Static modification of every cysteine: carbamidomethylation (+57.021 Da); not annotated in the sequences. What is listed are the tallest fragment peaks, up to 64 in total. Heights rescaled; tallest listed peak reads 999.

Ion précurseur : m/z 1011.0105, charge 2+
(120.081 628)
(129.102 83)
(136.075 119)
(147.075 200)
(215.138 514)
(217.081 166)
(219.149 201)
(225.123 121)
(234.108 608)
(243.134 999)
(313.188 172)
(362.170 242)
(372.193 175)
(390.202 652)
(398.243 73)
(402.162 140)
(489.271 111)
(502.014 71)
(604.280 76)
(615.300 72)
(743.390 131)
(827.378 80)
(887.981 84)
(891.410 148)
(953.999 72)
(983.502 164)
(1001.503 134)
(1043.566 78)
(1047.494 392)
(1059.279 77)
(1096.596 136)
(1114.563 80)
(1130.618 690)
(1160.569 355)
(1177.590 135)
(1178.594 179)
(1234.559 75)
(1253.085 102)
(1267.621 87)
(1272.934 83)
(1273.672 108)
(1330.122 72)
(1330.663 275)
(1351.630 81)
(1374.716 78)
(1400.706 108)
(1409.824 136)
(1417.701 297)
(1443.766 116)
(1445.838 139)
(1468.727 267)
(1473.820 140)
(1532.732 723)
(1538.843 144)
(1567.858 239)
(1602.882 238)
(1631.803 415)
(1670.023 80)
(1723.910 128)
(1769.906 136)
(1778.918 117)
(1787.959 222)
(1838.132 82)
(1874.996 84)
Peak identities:
147.075: y1
234.108: y2
362.170: y3
1047.494: y9
1160.569: y10
1273.672: y11
1330.663: y12
1417.701: y13
1532.732: y14
1631.803: y15
243.134: b2
390.202: b3
489.271: b4
1130.618: b10
1374.716: b12
217.081: y2-NH3
402.162: y4-NH3
1468.727: y14-CH4SO
225.123: b2-H2O
372.193: b3-H2O
1769.906: b16-H2O
215.138: a2
120.081: immonium F
First choice: ELFVDSGLLRPM(ox)VEGQSQ
ID confidence: confident
Runners-up: n/a
Modifications: oxidation on M12 | Chemical formula: C87H141N23O30S | Theoretical neutral mass: 2019.9935 Da | Precursor error: +6.4 ppm | Matched intensity: 63% | Bonds covered: 13 of 17 | Protein: Thyroglobulin (TG, P01266) | Protein positions: 414-431 | Organism: Homo sapiens | Precursor neutral mass: 2020.006 Da | Residues whose order the peaks leave open: E1-L2, P11-M12, V13-G15

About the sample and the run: Source organism: Homo sapiens. Which fragmentation method? HCD.